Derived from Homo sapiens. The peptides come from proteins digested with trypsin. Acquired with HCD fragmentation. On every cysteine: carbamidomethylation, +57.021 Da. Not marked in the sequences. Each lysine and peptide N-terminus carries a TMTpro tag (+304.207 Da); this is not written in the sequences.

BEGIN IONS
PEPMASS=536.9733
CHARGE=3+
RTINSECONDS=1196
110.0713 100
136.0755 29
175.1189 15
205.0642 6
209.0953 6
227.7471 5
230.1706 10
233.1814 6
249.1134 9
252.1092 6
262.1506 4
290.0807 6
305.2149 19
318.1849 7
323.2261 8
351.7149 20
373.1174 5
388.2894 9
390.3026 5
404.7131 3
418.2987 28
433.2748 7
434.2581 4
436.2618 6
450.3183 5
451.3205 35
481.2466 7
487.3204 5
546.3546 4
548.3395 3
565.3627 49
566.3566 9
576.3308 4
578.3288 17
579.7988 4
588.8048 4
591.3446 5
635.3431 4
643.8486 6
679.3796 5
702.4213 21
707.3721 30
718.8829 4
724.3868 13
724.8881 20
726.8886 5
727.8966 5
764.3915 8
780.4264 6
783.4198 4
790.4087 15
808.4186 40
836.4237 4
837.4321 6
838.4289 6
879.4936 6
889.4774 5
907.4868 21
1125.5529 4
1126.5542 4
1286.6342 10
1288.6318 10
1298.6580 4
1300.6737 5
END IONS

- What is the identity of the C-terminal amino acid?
  Lysine (K).

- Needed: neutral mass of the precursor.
  Applying (m/z − 1.00728) × 3 yields 1607.898 Da.

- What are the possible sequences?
  1. LCETVHNK | 99%

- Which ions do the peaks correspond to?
  * 451.3205 = y1
* 565.3627 = y2
* 702.4213 = y3
* 351.7149 = y3++
* 418.2987 = b1
* 578.3288 = b2
* 707.3721 = b3
* 808.4186 = b4
* 907.4868 = b5
* 579.7988 = b7++
* 548.3395 = y2-NH3
* 790.4087 = b4-H2O
* 889.4774 = b5-H2O
* 390.3026 = a1
* 679.3796 = a3
* 780.4264 = a4
* 879.4936 = a5
* 252.1092 = internal HN
* 290.0807 = internal CE
* 110.0713 = imm(H)
* 305.2149 = whole tag